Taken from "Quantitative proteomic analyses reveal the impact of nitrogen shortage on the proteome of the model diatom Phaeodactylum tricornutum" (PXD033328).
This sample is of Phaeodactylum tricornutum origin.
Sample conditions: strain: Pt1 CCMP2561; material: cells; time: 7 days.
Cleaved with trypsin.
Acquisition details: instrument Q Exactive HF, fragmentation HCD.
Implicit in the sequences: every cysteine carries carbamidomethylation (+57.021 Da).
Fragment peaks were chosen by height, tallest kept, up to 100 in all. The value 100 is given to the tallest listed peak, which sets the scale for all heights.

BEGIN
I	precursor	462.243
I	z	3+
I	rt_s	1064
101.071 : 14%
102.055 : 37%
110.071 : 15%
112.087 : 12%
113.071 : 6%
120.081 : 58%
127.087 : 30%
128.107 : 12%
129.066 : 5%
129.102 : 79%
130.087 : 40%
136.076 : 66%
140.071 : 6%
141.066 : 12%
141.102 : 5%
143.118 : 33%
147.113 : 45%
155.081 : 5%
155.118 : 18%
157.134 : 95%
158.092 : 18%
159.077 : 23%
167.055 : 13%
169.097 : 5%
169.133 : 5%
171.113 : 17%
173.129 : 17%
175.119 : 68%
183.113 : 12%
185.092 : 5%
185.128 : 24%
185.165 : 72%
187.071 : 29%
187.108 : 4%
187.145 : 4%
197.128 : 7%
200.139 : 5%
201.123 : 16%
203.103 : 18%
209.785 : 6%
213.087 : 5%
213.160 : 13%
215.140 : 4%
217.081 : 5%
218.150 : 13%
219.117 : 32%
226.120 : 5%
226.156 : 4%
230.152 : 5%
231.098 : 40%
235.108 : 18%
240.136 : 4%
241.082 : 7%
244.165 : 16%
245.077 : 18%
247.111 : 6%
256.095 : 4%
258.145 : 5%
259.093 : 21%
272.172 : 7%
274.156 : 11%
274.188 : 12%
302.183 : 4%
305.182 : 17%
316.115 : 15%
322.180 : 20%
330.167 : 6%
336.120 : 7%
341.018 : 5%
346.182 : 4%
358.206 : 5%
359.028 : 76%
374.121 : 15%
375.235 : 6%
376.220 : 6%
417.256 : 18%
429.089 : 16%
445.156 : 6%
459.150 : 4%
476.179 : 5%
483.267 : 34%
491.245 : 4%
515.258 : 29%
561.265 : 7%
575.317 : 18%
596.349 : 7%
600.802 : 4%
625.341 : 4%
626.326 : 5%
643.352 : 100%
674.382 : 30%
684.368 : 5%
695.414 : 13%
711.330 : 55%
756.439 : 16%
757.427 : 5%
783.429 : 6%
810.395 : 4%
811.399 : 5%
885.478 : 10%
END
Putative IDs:
1) AIADEELPENRK [99%]
Chemical formula: C58H97N17O22
Cleavages seen: 6 of 11
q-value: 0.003
Precursor neutral mass: 1383.707 Da
Marked peaks: {"102.055": "immonium E", "112.087": "immonium R-NH3", "129.102": "y1-H2O", "130.087": "y1-NH3", "147.113": "y1", "157.134": "a2", "185.128": "b2", "316.115": "int ADE", "322.180": "y5^2", "374.121": "int DEE", "417.256": "y3", "445.156": "int ADEE", "600.802": "y10^2", "625.341": "y5-H2O", "626.326": "y5-NH3", "643.352": "y5", "756.439": "y6", "885.478": "y7"}
Probable second peptide in the scan: M(ox)VVAESIR/2 at m/z 460.75, with y1 175.119, b2 247.111, b3 346.182, y3 375.235, y5 575.317, y6 674.382